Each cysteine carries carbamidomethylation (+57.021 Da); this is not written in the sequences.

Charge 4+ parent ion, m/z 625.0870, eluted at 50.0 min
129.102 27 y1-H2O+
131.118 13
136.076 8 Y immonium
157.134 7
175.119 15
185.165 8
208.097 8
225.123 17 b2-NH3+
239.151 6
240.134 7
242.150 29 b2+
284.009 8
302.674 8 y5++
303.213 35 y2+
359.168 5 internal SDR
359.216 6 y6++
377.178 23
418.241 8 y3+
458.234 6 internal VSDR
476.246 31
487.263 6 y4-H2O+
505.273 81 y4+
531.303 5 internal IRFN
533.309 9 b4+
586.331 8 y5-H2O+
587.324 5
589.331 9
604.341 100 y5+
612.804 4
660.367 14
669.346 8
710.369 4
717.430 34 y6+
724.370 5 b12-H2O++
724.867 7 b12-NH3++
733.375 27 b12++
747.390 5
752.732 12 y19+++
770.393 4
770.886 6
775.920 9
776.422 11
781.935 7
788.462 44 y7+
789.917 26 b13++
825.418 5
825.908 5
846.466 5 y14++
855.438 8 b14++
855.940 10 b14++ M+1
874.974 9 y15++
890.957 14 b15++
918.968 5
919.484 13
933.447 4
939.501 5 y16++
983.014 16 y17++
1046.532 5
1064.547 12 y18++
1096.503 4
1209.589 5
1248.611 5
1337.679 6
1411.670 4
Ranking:
- IQKYSEGEIRFNLMAIVSDRK	99%
Calculated mass: 2496.3159 Da; Precursor mass error: +1.2 ppm; Intensity explained: 68%; Neutral mass: 2496.319 Da

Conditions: The sample was prepared from Homo sapiens. Protease for the digest: trypsin. How were the ions fragmented? By HCD.